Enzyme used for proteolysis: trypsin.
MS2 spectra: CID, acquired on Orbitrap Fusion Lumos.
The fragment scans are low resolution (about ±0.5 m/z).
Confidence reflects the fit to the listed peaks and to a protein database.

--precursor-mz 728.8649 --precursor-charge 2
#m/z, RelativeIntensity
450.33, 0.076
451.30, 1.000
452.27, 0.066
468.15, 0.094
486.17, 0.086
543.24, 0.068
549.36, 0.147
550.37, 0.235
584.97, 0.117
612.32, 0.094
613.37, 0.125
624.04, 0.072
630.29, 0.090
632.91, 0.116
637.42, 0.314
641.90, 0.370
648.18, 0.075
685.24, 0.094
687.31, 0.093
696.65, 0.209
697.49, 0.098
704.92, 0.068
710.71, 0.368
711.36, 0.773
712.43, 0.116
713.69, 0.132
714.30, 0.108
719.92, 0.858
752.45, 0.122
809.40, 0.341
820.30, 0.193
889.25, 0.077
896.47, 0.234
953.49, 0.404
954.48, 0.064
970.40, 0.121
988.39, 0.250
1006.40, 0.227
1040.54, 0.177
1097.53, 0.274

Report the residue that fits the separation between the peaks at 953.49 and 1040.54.
Taking the difference yields 87.05, in agreement with serine (S), residue mass 87.03.

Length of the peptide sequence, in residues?
It has 14 residues.

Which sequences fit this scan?
SSGGAGSGSGDSVK[TMTpro] 0.99

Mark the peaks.
- y1, 451.30
- y1 M+1, 452.27
- b7-H2O, 486.17
- b8-H2O, 543.24
- y9²⁺, 549.36
- y2, 550.37
- y10²⁺, 584.97
- y11²⁺, 613.37
- b9-H2O, 630.29
- y3, 637.42
- y12²⁺, 641.90
- b9, 648.18
- y13²⁺, 685.24
- b10-H2O, 687.31
- p-H2O²⁺, 719.92
- y4, 752.45
- y5, 809.40
- b11, 820.30
- b12-H2O, 889.25
- y6, 896.47
- y7, 953.49
- y7 M+1, 954.48
- b13-H2O, 988.39
- b13, 1006.40
- y8, 1040.54
- y9, 1097.53

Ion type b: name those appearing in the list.
b9, b11 and b13.

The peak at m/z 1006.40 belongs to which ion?
Ion b13 is the peak at m/z 1006.40: the first 13 residues (SSGGAGSGSGDSV), charge 1+.